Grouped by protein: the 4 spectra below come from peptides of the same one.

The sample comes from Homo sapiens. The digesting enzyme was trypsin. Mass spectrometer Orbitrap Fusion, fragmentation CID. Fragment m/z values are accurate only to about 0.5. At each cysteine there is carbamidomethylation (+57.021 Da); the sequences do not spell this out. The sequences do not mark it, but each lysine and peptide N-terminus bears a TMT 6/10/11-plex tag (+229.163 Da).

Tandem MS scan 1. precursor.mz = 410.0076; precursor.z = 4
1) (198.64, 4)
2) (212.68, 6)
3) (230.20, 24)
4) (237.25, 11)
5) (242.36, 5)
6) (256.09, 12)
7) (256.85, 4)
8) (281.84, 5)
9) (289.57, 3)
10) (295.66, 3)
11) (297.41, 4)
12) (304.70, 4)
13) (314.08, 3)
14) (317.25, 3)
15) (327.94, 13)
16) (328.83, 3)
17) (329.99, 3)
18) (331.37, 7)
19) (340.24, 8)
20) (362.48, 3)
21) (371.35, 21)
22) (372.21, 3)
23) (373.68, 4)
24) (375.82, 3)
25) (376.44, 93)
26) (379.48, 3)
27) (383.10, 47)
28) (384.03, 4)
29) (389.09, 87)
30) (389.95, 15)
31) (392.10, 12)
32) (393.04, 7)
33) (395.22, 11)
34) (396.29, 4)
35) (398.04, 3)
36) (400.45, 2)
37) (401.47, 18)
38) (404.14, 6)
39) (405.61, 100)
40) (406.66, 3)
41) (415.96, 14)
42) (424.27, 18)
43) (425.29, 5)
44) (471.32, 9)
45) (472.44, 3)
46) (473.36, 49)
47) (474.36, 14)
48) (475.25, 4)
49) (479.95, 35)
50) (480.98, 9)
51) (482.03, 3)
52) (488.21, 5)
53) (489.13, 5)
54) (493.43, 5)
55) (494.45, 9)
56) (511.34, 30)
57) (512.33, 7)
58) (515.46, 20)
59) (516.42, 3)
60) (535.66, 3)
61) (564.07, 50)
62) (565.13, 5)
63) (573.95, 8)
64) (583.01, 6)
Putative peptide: GHSPAQKPK [99%]
Peak assignments:
1) (198.64, 4) ?
2) (212.68, 6) ?
3) (230.20, 24) ?
4) (237.25, 11) y2^2
5) (242.36, 5) ?
6) (256.09, 12) b3^2
7) (256.85, 4) ?
8) (281.84, 5) ?
9) (289.57, 3) ?
10) (295.66, 3) ?
11) (297.41, 4) ?
12) (304.70, 4) ?
13) (314.08, 3) ?
14) (317.25, 3) ?
15) (327.94, 13) ?
16) (328.83, 3) ?
17) (329.99, 3) ?
18) (331.37, 7) ?
19) (340.24, 8) ?
20) (362.48, 3) ?
21) (371.35, 21) ?
22) (372.21, 3) ?
23) (373.68, 4) ?
24) (375.82, 3) ?
25) (376.44, 93) y1
26) (379.48, 3) ?
27) (383.10, 47) ?
28) (384.03, 4) ?
29) (389.09, 87) b7^3
30) (389.95, 15) ?
31) (392.10, 12) ?
32) (393.04, 7) ?
33) (395.22, 11) b6-H2O^2
34) (396.29, 4) ?
35) (398.04, 3) ?
36) (400.45, 2) ?
37) (401.47, 18) ?
38) (404.14, 6) ?
39) (405.61, 100) ?
40) (406.66, 3) ?
41) (415.96, 14) ?
42) (424.27, 18) b2
43) (425.29, 5) b2 M+1
44) (471.32, 9) ?
45) (472.44, 3) ?
46) (473.36, 49) y2
47) (474.36, 14) y2 M+1
48) (475.25, 4) ?
49) (479.95, 35) y4^2
50) (480.98, 9) ?
51) (482.03, 3) ?
52) (488.21, 5) ?
53) (489.13, 5) ?
54) (493.43, 5) ?
55) (494.45, 9) ?
56) (511.34, 30) b3
57) (512.33, 7) b3 M+1
58) (515.46, 20) y5^2
59) (516.42, 3) ?
60) (535.66, 3) ?
61) (564.07, 50) y6^2
62) (565.13, 5) ?
63) (573.95, 8) ?
64) (583.01, 6) ?

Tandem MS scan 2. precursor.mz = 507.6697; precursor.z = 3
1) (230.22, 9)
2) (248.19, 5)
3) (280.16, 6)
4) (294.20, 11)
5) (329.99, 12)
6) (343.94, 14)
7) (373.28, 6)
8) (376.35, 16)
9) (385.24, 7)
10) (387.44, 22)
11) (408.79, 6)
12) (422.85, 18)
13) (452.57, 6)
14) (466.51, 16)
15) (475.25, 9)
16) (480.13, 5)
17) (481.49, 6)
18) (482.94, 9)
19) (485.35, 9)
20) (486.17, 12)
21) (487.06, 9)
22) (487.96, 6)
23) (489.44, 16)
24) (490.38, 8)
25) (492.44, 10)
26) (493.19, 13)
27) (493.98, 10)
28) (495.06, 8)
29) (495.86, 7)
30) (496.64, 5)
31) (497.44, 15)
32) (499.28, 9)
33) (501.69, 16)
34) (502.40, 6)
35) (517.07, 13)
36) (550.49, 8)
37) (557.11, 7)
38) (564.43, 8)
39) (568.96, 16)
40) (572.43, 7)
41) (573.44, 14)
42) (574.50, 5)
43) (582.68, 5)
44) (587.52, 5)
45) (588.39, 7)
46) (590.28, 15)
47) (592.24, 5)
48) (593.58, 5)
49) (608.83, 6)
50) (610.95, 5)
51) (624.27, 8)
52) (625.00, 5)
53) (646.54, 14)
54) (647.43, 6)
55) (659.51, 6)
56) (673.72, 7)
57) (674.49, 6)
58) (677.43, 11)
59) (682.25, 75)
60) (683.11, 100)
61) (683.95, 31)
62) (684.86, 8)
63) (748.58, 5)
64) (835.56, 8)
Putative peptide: KVSASTLK [99%]
Peak assignments:
1) (230.22, 9) ?
2) (248.19, 5) ?
3) (280.16, 6) ?
4) (294.20, 11) b1^2
5) (329.99, 12) ?
6) (343.94, 14) b2^2
7) (373.28, 6) ?
8) (376.35, 16) y1
9) (385.24, 7) ?
10) (387.44, 22) b3^2
11) (408.79, 6) ?
12) (422.85, 18) b4^2
13) (452.57, 6) ?
14) (466.51, 16) b5^2
15) (475.25, 9) ?
16) (480.13, 5) ?
17) (481.49, 6) ?
18) (482.94, 9) ?
19) (485.35, 9) ?
20) (486.17, 12) ?
21) (487.06, 9) ?
22) (487.96, 6) ?
23) (489.44, 16) y2
24) (490.38, 8) ?
25) (492.44, 10) ?
26) (493.19, 13) ?
27) (493.98, 10) ?
28) (495.06, 8) ?
29) (495.86, 7) ?
30) (496.64, 5) ?
31) (497.44, 15) ?
32) (499.28, 9) ?
33) (501.69, 16) ?
34) (502.40, 6) ?
35) (517.07, 13) b6^2
36) (550.49, 8) ?
37) (557.11, 7) ?
38) (564.43, 8) b7-H2O^2
39) (568.96, 16) ?
40) (572.43, 7) y3-H2O
41) (573.44, 14) b7^2 or y3-NH3
42) (574.50, 5) ?
43) (582.68, 5) ?
44) (587.52, 5) b1
45) (588.39, 7) ?
46) (590.28, 15) y3
47) (592.24, 5) ?
48) (593.58, 5) ?
49) (608.83, 6) ?
50) (610.95, 5) ?
51) (624.27, 8) ?
52) (625.00, 5) ?
53) (646.54, 14) ?
54) (647.43, 6) ?
55) (659.51, 6) ?
56) (673.72, 7) ?
57) (674.49, 6) ?
58) (677.43, 11) y4
59) (682.25, 75) ?
60) (683.11, 100) ?
61) (683.95, 31) ?
62) (684.86, 8) ?
63) (748.58, 5) y5
64) (835.56, 8) y6

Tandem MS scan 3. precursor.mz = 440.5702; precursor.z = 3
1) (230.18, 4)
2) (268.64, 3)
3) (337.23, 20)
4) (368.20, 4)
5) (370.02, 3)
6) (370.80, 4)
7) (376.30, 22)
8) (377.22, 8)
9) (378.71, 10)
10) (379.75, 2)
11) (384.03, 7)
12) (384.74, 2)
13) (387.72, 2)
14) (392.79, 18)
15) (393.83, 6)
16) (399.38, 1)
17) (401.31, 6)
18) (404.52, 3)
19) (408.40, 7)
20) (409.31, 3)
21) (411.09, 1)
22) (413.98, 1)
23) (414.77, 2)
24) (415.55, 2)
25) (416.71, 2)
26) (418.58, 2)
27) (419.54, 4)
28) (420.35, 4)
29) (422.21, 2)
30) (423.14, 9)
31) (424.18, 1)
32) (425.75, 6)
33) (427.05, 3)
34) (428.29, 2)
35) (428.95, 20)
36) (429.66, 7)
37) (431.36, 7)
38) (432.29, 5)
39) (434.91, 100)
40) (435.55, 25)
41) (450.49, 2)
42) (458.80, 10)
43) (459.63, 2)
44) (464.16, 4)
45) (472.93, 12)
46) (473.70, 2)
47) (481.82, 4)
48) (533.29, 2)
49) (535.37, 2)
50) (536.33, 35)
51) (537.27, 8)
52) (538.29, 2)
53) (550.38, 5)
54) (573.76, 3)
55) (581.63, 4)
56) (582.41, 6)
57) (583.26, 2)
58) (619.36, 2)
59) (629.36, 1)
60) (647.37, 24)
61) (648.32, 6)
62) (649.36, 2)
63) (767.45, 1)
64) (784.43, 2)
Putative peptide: AMTNHCK [95%]
Peak assignments:
1) (230.18, 4) ?
2) (268.64, 3) ?
3) (337.23, 20) y3^2
4) (368.20, 4) ?
5) (370.02, 3) ?
6) (370.80, 4) ?
7) (376.30, 22) y1
8) (377.22, 8) y1 M+1
9) (378.71, 10) ?
10) (379.75, 2) ?
11) (384.03, 7) ?
12) (384.74, 2) ?
13) (387.72, 2) ?
14) (392.79, 18) b5^2
15) (393.83, 6) ?
16) (399.38, 1) ?
17) (401.31, 6) ?
18) (404.52, 3) ?
19) (408.40, 7) ?
20) (409.31, 3) ?
21) (411.09, 1) ?
22) (413.98, 1) ?
23) (414.77, 2) ?
24) (415.55, 2) ?
25) (416.71, 2) ?
26) (418.58, 2) ?
27) (419.54, 4) ?
28) (420.35, 4) ?
29) (422.21, 2) ?
30) (423.14, 9) ?
31) (424.18, 1) ?
32) (425.75, 6) ?
33) (427.05, 3) ?
34) (428.29, 2) ?
35) (428.95, 20) ?
36) (429.66, 7) ?
37) (431.36, 7) ?
38) (432.29, 5) ?
39) (434.91, 100) precursor-H2O^3
40) (435.55, 25) ?
41) (450.49, 2) ?
42) (458.80, 10) ?
43) (459.63, 2) ?
44) (464.16, 4) ?
45) (472.93, 12) b6^2
46) (473.70, 2) ?
47) (481.82, 4) ?
48) (533.29, 2) ?
49) (535.37, 2) ?
50) (536.33, 35) y2
51) (537.27, 8) y2 M+1
52) (538.29, 2) ?
53) (550.38, 5) ?
54) (573.76, 3) ?
55) (581.63, 4) ?
56) (582.41, 6) ?
57) (583.26, 2) ?
58) (619.36, 2) ?
59) (629.36, 1) ?
60) (647.37, 24) b4
61) (648.32, 6) b4 M+1
62) (649.36, 2) ?
63) (767.45, 1) ?
64) (784.43, 2) ?

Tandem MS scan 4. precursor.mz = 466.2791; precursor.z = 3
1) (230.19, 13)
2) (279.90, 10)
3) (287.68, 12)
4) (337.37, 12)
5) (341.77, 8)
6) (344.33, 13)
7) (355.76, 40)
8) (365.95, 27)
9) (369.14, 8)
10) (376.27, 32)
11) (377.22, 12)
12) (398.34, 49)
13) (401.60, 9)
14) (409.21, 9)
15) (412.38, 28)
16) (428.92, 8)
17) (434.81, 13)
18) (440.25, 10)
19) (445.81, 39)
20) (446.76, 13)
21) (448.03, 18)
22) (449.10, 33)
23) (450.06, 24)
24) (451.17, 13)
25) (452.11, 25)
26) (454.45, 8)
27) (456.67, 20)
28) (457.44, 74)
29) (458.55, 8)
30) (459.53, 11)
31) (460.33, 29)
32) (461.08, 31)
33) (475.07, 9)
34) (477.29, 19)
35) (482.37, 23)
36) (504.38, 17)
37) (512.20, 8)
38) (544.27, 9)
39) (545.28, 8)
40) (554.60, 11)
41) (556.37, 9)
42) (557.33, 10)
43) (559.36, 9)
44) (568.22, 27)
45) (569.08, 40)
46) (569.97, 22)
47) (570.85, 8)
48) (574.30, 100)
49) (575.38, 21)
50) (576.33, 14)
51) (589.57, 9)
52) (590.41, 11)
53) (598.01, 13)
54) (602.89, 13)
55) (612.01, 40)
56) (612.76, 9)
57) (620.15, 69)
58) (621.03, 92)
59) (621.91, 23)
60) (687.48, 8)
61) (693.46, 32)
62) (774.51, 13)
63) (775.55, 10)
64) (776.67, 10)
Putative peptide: RLPNLPSQSR [99%]
Peak assignments:
1) (230.19, 13) ?
2) (279.90, 10) ?
3) (287.68, 12) y5^2
4) (337.37, 12) ?
5) (341.77, 8) ?
6) (344.33, 13) y6^2
7) (355.76, 40) b4^2
8) (365.95, 27) ?
9) (369.14, 8) ?
10) (376.27, 32) ?
11) (377.22, 12) ?
12) (398.34, 49) ?
13) (401.60, 9) ?
14) (409.21, 9) ?
15) (412.38, 28) b5^2
16) (428.92, 8) ?
17) (434.81, 13) ?
18) (440.25, 10) ?
19) (445.81, 39) ?
20) (446.76, 13) ?
21) (448.03, 18) ?
22) (449.10, 33) ?
23) (450.06, 24) ?
24) (451.17, 13) ?
25) (452.11, 25) ?
26) (454.45, 8) ?
27) (456.67, 20) ?
28) (457.44, 74) ?
29) (458.55, 8) ?
30) (459.53, 11) ?
31) (460.33, 29) ?
32) (461.08, 31) b6^2
33) (475.07, 9) ?
34) (477.29, 19) y4
35) (482.37, 23) b2-NH3
36) (504.38, 17) b7^2
37) (512.20, 8) ?
38) (544.27, 9) ?
39) (545.28, 8) ?
40) (554.60, 11) ?
41) (556.37, 9) ?
42) (557.33, 10) ?
43) (559.36, 9) ?
44) (568.22, 27) ?
45) (569.08, 40) ?
46) (569.97, 22) ?
47) (570.85, 8) ?
48) (574.30, 100) y5
49) (575.38, 21) y5 M+1
50) (576.33, 14) ?
51) (589.57, 9) ?
52) (590.41, 11) ?
53) (598.01, 13) ?
54) (602.89, 13) ?
55) (612.01, 40) b9^2
56) (612.76, 9) ?
57) (620.15, 69) ?
58) (621.03, 92) ?
59) (621.91, 23) ?
60) (687.48, 8) y6
61) (693.46, 32) ?
62) (774.51, 13) ?
63) (775.55, 10) ?
64) (776.67, 10) ?

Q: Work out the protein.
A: Zinc finger protein 638 (ZNF638, Q14966).